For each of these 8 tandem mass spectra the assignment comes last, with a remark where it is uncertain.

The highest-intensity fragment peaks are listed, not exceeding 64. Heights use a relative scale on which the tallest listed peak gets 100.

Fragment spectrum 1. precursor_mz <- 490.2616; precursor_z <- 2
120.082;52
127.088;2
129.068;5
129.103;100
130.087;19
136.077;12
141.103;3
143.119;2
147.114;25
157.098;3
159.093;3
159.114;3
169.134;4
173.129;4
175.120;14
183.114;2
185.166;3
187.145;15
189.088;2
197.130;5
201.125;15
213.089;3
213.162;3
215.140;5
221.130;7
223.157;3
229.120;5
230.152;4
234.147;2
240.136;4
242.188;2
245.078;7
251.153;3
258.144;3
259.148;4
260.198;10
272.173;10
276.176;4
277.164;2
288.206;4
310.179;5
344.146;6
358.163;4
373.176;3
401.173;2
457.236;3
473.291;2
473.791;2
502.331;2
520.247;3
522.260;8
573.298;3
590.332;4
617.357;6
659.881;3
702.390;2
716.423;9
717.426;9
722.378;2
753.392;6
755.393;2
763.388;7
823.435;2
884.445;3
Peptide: GVTSLPDYK (60%)
Identified fragments:
- a2, 129.10
- y1, 147.11
- y1-NH3, 130.09
- imm Y, 136.08
- y4, 522.26
- y2, 310.18
- b3-H2O, 240.14
- a3, 230.15
- b3, 258.14
- b2, 157.10
- y6, 722.38

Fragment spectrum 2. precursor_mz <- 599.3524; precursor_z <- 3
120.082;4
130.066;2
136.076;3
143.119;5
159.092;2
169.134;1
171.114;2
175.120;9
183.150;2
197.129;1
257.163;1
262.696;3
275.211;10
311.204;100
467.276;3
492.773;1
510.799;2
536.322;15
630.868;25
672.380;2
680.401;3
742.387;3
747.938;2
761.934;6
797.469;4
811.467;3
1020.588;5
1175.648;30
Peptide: no peptide assigned

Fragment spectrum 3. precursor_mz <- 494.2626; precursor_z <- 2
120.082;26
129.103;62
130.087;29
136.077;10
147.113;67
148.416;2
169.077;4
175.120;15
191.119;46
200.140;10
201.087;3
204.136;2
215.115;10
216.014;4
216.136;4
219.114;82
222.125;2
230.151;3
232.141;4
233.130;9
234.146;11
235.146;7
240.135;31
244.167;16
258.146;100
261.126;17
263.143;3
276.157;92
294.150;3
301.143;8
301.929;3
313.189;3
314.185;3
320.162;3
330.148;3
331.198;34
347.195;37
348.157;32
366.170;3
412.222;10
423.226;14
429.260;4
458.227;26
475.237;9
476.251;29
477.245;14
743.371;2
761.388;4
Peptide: no confident match

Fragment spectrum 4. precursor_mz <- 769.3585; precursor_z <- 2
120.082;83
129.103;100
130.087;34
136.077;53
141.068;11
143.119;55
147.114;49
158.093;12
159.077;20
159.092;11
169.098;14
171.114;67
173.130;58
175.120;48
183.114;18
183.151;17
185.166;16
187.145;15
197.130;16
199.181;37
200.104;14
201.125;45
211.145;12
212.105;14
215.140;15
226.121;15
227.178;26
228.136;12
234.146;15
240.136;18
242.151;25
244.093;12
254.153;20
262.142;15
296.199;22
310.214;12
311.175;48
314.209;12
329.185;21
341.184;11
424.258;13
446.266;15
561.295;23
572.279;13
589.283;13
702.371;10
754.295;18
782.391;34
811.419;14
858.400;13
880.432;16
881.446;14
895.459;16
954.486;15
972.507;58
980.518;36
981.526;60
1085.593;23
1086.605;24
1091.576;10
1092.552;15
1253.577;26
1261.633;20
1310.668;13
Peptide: unassigned

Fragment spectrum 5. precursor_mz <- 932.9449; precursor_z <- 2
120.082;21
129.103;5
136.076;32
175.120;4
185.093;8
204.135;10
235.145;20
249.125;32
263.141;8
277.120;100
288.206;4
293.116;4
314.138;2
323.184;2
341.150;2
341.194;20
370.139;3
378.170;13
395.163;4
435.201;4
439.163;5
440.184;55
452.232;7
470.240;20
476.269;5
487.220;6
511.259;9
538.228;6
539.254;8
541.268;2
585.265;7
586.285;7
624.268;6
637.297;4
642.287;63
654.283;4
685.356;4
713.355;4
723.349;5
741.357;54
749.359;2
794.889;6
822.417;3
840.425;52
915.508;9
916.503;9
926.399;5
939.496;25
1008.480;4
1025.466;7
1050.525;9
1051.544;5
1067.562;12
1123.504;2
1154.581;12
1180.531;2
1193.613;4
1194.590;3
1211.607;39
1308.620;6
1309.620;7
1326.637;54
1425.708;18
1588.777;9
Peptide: none found

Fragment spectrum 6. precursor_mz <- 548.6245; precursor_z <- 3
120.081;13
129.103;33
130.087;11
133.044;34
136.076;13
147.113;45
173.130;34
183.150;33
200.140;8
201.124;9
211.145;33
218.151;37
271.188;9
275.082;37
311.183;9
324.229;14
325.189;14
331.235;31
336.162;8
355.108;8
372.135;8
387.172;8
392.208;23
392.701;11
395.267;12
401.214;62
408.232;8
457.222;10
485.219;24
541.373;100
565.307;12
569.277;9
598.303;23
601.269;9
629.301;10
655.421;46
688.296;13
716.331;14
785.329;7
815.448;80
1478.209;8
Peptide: none found

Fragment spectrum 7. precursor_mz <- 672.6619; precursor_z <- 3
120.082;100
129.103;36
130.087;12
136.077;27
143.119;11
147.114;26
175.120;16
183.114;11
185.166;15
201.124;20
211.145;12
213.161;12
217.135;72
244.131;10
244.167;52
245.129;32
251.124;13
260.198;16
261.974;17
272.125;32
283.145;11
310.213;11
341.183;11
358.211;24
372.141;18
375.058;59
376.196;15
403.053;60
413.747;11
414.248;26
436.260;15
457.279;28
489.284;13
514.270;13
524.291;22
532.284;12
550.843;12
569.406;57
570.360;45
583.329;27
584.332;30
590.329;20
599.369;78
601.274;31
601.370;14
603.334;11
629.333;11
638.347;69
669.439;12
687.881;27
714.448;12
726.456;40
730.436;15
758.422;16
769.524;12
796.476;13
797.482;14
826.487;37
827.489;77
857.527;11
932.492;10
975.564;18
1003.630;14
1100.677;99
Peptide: unknown

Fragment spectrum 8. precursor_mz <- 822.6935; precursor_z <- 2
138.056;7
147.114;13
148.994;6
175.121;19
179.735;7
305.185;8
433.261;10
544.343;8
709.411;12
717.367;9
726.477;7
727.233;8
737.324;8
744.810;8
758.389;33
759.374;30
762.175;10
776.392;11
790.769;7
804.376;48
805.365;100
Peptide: no peptide assigned

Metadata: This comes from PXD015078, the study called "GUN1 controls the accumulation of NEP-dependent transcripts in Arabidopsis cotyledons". Sample: Arabidopsis thaliana. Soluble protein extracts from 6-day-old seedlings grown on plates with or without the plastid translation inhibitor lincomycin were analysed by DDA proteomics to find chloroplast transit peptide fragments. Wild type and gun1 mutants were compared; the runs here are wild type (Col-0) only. enzyme=trypsin. Which instrument? Q Exactive.